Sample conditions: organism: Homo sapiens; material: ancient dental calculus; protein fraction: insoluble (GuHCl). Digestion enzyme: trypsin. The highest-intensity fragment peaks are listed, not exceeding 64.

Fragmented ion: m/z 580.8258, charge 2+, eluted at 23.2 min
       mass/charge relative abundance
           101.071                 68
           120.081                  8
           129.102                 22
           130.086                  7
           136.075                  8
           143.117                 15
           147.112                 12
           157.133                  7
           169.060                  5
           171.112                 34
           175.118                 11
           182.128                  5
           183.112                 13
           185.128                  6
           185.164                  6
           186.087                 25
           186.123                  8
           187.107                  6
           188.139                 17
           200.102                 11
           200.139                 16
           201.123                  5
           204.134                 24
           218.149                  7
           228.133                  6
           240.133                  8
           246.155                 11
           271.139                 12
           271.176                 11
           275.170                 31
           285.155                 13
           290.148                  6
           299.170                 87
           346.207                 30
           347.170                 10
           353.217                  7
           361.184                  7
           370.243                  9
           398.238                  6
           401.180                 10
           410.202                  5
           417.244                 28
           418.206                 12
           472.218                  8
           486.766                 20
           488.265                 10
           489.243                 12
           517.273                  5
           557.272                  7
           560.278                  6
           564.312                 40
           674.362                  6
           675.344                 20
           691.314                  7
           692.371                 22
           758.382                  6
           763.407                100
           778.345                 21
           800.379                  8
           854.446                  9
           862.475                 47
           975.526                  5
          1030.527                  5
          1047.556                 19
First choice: LGQVAQFAAAGK - 50% or IGQVAQFAAAGK - 50%
I/L variants: identical fragment masses.
Precursor neutral mass: 1159.637 Da
Matched peaks for the leading candidate: 763.41 y8 | 299.17 b3 | 101.07 Imm-Q | 862.48 y9 | 564.31 y6 | 171.11 b2 | 275.17 y3 | 346.21 y4 | 417.24 y5 | 186.09 int(GQ) | 204.13 y2 | 129.10 y1-18 | 692.37 y7 | 675.34 y7-17 | 1047.56 y11 | 200.14 int(QV-28) | 143.12 a2 | 285.16 int(GQV) | 147.11 y1 | 271.14 int(AAAG) | 418.21 int(AQFA) | 200.10 int(AQ) | 271.18 a3 | 347.17 int(AQF) | 370.24 a4 | 120.08 Imm-F | 186.12 y2-18 | 130.09 y1-17 | 361.18 int(FAAA) | 187.11 y2-17 | 290.15 int(FAA) | 228.13 int(QV) | 398.24 b4 | 1030.53 y11-17